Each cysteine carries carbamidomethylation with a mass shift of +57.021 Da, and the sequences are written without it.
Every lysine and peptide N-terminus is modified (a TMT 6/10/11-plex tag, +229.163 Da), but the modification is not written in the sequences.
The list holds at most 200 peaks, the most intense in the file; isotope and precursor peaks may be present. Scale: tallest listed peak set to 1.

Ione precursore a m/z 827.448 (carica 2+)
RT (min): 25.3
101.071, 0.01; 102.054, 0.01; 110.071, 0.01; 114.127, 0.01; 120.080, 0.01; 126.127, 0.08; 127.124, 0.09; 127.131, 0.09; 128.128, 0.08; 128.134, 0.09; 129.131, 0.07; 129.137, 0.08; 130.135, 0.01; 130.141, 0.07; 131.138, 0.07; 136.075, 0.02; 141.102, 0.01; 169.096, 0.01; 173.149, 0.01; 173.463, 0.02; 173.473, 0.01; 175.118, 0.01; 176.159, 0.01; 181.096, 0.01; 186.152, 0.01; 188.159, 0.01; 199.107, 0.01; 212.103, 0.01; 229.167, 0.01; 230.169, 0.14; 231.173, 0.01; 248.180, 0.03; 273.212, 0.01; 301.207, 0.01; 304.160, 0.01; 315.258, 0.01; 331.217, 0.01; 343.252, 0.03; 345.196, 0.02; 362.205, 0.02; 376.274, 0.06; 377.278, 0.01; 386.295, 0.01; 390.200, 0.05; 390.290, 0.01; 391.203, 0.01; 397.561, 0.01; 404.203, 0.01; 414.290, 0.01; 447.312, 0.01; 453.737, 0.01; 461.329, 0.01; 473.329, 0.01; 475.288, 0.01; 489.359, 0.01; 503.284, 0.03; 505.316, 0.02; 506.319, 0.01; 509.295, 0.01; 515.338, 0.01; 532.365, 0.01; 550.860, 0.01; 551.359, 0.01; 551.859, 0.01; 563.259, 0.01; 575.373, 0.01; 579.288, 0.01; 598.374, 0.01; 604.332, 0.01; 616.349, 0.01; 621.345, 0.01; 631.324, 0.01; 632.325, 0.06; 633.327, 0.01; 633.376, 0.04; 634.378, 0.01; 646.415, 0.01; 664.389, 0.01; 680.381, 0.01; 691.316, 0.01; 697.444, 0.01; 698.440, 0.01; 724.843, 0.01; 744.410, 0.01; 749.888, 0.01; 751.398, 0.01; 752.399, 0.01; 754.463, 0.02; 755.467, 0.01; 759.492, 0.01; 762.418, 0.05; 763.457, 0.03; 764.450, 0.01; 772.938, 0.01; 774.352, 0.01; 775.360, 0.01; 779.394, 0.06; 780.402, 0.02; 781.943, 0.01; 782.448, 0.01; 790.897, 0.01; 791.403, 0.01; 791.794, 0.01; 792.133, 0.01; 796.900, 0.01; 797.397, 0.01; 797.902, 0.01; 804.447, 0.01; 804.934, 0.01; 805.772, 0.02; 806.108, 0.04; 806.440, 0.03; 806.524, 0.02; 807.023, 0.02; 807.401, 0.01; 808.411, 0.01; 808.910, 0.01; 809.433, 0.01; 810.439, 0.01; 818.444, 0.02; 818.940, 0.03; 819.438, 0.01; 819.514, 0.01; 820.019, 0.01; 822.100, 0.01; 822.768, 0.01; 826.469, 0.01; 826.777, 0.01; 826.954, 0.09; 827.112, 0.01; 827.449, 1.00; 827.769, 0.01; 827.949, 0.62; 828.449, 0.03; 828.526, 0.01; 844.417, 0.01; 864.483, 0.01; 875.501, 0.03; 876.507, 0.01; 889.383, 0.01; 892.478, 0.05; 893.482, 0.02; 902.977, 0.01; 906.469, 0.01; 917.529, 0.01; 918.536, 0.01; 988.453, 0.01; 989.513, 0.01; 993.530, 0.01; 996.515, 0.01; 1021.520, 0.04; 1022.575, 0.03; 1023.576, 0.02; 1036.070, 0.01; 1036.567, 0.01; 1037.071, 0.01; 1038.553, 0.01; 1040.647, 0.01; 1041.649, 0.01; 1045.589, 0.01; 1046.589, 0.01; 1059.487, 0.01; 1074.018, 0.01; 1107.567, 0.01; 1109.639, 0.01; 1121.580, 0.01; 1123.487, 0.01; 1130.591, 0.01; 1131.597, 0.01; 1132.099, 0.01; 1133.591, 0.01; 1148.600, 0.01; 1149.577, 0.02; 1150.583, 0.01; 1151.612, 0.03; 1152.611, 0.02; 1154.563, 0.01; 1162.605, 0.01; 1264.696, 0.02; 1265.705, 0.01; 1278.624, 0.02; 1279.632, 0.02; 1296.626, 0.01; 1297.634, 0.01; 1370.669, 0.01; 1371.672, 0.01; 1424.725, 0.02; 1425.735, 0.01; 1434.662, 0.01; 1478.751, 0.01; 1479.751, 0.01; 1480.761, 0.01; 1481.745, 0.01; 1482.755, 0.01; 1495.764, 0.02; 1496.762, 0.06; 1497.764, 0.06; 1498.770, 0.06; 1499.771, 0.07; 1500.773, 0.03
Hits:
- CLEFIEQEK [0.99]
Source protein: Putative SCP160 protein (CTHT_0044100, G0S906)
Annotated peaks: 101.071: imm. Q, 102.054: imm. E, 120.080: imm. F, 126.127: reporter ion, 127.124: reporter ion, 127.131: reporter ion, 128.128: reporter ion, 128.134: reporter ion, 129.131: reporter ion, 129.137: reporter ion, 130.135: reporter ion, 130.141: reporter ion, 131.138: reporter ion, 230.169: whole tag, 231.173: whole tag isotope, 362.205: a1, 376.274: y1, 377.278: y1 isotope, 390.200: b1, 391.203: b1 isotope, 475.288: a2, 503.284: b2, 505.316: y2, 506.319: y2 isotope, 604.332: a3, 616.349: y3-NH3, 632.325: b3, 633.327: b3 isotope, 633.376: y3, 634.378: y3 isotope, 744.410: y4-H2O, 751.398: a4, 752.399: a4 isotope, 762.418: y4, 779.394: b4, 780.402: b4 isotope, 818.444: prec-H2O^2, 818.940: prec-NH3^2, 819.438: prec-NH3^2 isotope, 827.449: prec^2, 827.949: prec^2 isotope, 828.449: prec^2 2nd isotope, 864.483: a5, 875.501: y5, 876.507: y5 isotope, 892.478: b5, 893.482: b5 isotope, 993.530: a6, 1021.520: b6, 1022.575: y6, 1023.576: y6 isotope, 1121.580: a7, 1133.591: y7-H2O, 1149.577: b7, 1150.583: b7 isotope, 1151.612: y7, 1152.611: y7 isotope, 1264.696: y8, 1265.705: y8 isotope, 1278.624: b8, 1279.632: b8 isotope
Probable co-eluting peptide: IPSAVGYQPTLAVDM[Oxidation]GAMQER (3+), giving 175.118: y1, 304.160: y2, 563.259: y4, 598.374: b4, 691.316: y6, 697.444: b5, 754.463: b6, 917.529: b7, 1045.589: b8, 1123.487: y10, 1434.662: y13

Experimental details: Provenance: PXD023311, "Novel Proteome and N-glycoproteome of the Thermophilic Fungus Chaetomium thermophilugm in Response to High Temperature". Sample organism: Thermochaetoides thermophila. Sample conditions: strain: CGMCC 3.17990; material: mycelium; medium: CCM medium; time: 3 days growth; temperature: 30, 50 and 55 °C mixed in one TMT set; fraction: 10. Proteins were proteolysed with trypsin. Spectra were recorded on Q Exactive Plus using HCD fragmentation.